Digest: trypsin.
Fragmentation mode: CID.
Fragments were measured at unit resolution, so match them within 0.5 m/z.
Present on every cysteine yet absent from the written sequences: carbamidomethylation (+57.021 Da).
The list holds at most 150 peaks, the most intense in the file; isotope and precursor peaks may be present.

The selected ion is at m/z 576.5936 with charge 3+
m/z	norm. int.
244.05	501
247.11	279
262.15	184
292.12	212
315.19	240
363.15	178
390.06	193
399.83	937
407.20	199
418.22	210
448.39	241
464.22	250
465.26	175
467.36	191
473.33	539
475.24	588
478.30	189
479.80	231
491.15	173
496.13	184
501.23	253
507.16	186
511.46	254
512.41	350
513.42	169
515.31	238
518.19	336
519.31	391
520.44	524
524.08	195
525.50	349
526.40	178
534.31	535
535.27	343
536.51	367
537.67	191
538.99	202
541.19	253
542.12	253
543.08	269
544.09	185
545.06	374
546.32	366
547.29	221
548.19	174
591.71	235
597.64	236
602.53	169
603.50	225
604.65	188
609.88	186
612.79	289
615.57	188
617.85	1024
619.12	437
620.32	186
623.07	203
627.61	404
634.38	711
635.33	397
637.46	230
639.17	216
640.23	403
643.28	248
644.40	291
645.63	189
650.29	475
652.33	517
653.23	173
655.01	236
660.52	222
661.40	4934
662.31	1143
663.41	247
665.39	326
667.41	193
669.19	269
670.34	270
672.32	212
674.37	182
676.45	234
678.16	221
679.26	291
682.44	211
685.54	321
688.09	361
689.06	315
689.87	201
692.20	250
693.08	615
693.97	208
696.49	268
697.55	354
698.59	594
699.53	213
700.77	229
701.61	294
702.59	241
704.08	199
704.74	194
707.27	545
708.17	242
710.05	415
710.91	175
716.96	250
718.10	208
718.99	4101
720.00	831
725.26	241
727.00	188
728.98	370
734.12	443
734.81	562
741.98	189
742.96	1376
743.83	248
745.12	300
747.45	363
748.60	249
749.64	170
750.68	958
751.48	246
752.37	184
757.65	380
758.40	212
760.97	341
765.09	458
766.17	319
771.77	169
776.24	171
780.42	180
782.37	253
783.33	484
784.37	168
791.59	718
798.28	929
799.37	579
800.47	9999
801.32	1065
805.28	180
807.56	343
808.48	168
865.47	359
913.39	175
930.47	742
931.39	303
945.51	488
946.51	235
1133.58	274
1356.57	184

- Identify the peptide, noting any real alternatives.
  #1 KYDSTGMFHWCAPK, probability 99%

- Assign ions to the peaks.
  292.12 is b2 | 315.19 is y3 | 399.83 is y6²⁺ | 475.24 is y4 | 617.85 is y10²⁺ | 652.33 is b6 | 653.23 is b6 iso1 | 661.40 is y5 or y11²⁺ | 718.99 is y12²⁺ | 742.96 is b12²⁺ | 783.33 is b7 | 784.37 is b7 iso1 | 798.28 is y6 | 799.37 is y6 iso1 | 800.47 is y13²⁺ | 930.47 is b8 | 931.39 is b8 iso1 | 945.51 is y7 | 946.51 is y7 iso1 | 1133.58 is y9